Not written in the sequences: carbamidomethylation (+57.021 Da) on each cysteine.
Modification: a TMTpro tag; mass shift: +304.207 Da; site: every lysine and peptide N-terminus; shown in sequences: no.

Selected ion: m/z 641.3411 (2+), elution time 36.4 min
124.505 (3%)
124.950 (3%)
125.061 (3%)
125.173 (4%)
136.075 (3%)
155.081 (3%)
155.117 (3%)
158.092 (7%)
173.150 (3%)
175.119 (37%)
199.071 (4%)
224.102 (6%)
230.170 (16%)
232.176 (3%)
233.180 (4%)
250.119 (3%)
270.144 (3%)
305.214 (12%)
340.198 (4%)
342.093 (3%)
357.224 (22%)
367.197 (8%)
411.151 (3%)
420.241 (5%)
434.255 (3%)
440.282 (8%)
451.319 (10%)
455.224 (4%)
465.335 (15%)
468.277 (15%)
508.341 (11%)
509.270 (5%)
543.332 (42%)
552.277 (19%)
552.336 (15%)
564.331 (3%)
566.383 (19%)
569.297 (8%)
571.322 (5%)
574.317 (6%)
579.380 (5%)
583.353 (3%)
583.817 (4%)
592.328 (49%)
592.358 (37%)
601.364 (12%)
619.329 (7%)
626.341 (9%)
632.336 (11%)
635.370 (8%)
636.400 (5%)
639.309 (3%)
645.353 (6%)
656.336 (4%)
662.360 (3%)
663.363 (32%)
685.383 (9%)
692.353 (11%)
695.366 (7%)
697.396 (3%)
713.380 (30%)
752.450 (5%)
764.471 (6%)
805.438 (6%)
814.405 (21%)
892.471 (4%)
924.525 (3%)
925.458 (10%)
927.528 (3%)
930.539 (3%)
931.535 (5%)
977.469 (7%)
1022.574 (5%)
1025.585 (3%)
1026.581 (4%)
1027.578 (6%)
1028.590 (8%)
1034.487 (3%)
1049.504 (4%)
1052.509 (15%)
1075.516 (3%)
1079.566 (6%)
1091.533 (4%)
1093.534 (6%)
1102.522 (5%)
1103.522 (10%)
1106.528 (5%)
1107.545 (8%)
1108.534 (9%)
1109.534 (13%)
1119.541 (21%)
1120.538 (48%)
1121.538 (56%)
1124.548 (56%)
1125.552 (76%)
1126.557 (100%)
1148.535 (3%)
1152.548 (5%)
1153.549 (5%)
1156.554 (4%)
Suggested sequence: YTGSPDS[-18.0106]LR
How sure: 90%
PTMs: dehydration on S7; Precursor mass error: -0.7 ppm; Bonds covered: 5 of 8; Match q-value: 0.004; Neutral mass: 1280.668 Da; Residues the ladder does not order: T2-G3, P5-D6, S7-L8
Ion assignments: 136.075 (Y immonium), 158.092 (y1-17), 175.119 (y1), 305.214 (intact tag), 340.198 (y3-17), 357.224 (y3), 440.282 (a1), 455.224 (y4-17), 468.277 (b1), 552.277 (y5-17), 626.341 (b3), 632.336 (prec-18^2+), 639.309 (y6-17), 656.336 (y6), 685.383 (a4), 695.366 (b4-18), 713.380 (b4), 814.405 (y8), 925.458 (b6)

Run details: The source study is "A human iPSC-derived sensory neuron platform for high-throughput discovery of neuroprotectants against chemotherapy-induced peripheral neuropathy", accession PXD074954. The analysed material came from Homo sapiens. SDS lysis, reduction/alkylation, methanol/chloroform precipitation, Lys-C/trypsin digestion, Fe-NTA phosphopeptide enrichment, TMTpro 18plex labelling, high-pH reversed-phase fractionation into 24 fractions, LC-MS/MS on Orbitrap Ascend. Proteins were subjected to digestion with trypsin. Instrument: Orbitrap Ascend (fragmentation by HCD).